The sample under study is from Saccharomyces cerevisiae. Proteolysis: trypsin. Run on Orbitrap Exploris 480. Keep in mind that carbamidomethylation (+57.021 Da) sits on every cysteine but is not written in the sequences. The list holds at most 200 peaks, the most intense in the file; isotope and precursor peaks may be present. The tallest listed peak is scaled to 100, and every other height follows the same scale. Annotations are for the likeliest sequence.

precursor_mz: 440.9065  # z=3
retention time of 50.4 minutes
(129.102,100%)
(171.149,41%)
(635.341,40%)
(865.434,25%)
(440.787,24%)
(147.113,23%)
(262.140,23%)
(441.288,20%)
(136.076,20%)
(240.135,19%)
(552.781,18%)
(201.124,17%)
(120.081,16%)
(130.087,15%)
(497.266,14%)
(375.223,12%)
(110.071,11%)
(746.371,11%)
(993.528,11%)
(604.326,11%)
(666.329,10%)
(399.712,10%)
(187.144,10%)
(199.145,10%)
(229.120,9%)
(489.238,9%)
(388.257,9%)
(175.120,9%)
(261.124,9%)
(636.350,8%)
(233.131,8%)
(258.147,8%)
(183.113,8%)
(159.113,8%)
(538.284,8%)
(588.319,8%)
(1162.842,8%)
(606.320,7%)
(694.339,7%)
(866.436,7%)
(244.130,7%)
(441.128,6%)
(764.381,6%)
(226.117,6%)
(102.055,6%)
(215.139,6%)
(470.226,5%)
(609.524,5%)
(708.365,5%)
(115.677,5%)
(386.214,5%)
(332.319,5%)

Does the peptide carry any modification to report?
Modifications to report: none.

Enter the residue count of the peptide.
11 residues in total.

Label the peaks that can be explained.
102.055: immonium E
129.102: y1-18
130.087: y1-17
136.076: immonium Y
147.113: y1
171.149: a2
199.145: b2
201.124: internal VE-28
229.120: internal VE
233.131: internal PY-28
240.135: internal EK-18
244.130: y2-18
258.147: internal EK
261.124: internal PY
262.140: y2
375.223: y3
489.238: internal PYID
497.266: y8^2+
538.284: y4
552.781: y9-18^2+
635.341: y5
636.350: y5 M+1
746.371: y6-18
764.381: y6
865.434: y7
866.436: y7 M+1
993.528: y8

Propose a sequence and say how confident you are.
#1 VVEKTEPYIDK | 0.99

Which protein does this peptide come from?
Reticulon-like protein 2 (RTN2, Q12443), residues 203 to 213.

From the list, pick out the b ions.
b2.

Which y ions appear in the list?
y1, y2, y3, y4, y5, y6, y7 and y8.

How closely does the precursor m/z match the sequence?
Against the calculated m/z of 440.9064, the error is +0.3 ppm.